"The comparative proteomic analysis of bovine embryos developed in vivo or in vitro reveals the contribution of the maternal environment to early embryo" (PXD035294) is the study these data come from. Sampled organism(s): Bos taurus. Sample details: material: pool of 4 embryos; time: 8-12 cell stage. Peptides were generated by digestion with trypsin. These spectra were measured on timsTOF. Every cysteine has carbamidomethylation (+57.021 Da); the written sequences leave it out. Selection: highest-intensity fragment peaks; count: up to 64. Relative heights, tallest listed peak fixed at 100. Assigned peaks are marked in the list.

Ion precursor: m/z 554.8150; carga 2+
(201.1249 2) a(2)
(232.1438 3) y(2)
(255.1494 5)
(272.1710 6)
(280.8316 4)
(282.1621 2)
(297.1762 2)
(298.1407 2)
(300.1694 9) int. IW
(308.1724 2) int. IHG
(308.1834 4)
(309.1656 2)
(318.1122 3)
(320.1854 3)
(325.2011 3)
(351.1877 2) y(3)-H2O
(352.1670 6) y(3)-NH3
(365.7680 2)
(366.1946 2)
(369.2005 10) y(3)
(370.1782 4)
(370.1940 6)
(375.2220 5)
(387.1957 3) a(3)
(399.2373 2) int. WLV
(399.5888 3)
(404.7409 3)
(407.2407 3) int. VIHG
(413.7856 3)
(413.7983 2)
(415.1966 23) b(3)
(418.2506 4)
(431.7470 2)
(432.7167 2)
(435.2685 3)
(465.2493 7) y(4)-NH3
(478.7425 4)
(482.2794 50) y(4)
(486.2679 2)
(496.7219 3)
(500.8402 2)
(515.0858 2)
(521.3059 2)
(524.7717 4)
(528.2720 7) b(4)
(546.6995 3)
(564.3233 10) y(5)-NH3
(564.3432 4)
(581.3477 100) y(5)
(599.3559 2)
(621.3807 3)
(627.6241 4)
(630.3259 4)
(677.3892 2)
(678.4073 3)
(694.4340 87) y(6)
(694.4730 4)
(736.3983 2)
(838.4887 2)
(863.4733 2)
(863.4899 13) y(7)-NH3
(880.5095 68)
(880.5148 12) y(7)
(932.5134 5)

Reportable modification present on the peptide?
No reportable modification.

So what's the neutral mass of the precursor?
Applying (m/z − 1.00728) × 2 yields 1107.615 Da.

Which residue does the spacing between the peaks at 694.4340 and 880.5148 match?
The difference is 186.0808, which corresponds to tryptophan (W), residue mass 186.0793.

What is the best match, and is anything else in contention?
DIWLVIHGR
Certainty: 99%

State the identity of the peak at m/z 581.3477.
For m/z 581.3477, the assignment is y(5): the last 5 residues (VIHGR), charge 1+.

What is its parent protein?
Cytochrome b5 type B (CYB5B, A0ABI0P008), residues 40 to 48.